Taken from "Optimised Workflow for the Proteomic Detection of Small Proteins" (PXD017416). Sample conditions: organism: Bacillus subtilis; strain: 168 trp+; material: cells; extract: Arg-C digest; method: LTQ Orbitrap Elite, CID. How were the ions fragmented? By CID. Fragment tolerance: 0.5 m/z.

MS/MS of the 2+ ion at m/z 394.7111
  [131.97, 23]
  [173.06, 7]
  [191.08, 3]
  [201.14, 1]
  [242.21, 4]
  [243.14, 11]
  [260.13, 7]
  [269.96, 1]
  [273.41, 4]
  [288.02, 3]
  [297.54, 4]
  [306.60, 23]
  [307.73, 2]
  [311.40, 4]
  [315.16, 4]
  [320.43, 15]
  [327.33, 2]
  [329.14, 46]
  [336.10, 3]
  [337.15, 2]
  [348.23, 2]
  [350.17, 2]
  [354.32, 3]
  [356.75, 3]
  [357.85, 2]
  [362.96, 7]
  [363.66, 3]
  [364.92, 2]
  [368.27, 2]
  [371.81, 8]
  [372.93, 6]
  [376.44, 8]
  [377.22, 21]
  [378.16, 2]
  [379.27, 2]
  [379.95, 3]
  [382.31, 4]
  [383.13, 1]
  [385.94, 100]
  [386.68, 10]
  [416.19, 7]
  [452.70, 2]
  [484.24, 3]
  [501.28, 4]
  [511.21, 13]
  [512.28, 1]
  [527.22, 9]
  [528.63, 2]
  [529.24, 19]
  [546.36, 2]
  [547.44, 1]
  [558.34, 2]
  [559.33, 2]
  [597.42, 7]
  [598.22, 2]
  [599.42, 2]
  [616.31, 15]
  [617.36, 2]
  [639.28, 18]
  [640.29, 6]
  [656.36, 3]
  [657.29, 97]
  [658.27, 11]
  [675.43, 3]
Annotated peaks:
mz,ion
131.97,y1+ +I
501.28,y5+
616.31,y6+ +D
173.06,b2+ +TA
288.02,b3+ +D
416.19,b4+ +Q
657.29,b7+ +AGL
484.24,y5-NH3+
527.22,b6-NH3+
639.28,b7-H2O+
260.13,a3+
385.94,prec-H2O++
386.68,prec-NH3++
617.36,y6+ isotope
658.27,b7+ isotope
Top candidate: TADQAGLI 0.95
Formula: C33H57N9O13
Theoretical neutral mass: 787.4076 Da
Mass error: +0.1 ppm
Matched intensity: 53%
Bond coverage: 4 of 7
Cleavage: one end was not made by the enzyme
Residues whose order the peaks leave open: T1-A2, A5-L7